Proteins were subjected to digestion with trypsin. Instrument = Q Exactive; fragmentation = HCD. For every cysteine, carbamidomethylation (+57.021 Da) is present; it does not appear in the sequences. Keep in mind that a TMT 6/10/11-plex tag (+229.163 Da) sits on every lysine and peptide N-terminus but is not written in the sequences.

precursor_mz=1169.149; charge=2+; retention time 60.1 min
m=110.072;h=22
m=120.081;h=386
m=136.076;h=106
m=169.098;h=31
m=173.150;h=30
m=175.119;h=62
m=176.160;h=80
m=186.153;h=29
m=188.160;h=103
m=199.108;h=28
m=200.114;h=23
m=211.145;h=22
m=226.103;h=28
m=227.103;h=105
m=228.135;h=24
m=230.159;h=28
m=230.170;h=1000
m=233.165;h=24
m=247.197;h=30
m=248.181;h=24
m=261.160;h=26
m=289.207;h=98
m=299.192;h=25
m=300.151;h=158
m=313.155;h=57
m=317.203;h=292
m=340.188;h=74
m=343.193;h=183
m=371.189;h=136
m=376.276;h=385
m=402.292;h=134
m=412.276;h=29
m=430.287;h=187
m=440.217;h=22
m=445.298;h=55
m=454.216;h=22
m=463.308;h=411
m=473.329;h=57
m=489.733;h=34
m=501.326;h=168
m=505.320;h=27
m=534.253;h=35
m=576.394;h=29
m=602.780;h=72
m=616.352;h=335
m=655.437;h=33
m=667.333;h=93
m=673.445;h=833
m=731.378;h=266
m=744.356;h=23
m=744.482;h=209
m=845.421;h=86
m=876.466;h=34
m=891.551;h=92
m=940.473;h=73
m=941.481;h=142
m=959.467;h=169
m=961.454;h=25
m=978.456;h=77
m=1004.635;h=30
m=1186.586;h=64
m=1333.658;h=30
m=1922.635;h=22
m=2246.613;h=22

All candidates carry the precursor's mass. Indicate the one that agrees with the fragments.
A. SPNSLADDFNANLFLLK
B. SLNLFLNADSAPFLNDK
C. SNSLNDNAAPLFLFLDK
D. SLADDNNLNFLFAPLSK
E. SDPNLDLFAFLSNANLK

It is D, SLADDNNLNFLFAPLSK. Ion matches (b and y): 2 for A, 3 for B, 2 for C, 16 for D and 2 for E.

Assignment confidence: confident, 99%
Marked peaks: 230.170 tag ion, 673.445 y4, 463.308 y2, 120.081 imm F, 376.276 y1, 616.352 b4, 317.203 b1, 731.378 b5, 744.482 y5, 430.287 b2, 959.467 b7, 501.326 b3, 402.292 a2, 289.207 a1, 891.551 y6, 845.421 b6, 1186.586 b9, 473.329 a3, 445.298 y2-H2O, 655.437 y4-H2O, 169.098 int(AP), 1004.635 y7, 1333.658 b10, 412.276 b2-H2O, 576.394 y3, 261.160 int(FL), 228.135 int(NL), 233.165 int(FL-CO), 211.145 int(PL)